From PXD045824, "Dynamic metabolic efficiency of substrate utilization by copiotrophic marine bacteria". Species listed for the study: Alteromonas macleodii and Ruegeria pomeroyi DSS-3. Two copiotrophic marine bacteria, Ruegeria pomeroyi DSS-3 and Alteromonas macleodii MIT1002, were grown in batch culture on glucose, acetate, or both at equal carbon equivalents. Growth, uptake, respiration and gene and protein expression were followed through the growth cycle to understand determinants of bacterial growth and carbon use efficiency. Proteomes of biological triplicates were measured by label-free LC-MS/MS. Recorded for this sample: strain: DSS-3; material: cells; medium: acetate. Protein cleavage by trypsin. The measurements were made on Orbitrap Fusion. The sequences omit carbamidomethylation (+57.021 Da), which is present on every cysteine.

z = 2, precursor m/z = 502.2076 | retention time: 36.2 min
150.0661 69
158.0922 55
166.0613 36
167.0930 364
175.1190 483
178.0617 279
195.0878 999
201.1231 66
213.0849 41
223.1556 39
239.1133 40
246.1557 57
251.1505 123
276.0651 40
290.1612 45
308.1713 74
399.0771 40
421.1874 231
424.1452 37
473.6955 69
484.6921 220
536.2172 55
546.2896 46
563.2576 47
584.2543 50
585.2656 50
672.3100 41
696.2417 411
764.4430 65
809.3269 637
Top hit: GHLCDMDR
Chance of being right: 99%
Could also be: none in contention
Mods: only the fixed ones; Calculated monoisotopic mass: 1002.4011 Da; Precursor mass error: -0.5 ppm; Bonds covered: 6 of 7; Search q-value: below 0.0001; Species: Ruegeria pomeroyi; Order taken from the database: M6-D7
Annotation: 195.09 b2 | 809.33 y6 | 175.12 y1 | 696.24 y5 | 167.09 a2 | 421.19 y3 | 251.15 int. HL | 308.17 b3 | 473.70 y7^2 | 158.09 y1-17 | 536.22 y4 | 290.16 b3-18 | 276.07 int. CD | 223.16 int. HL-28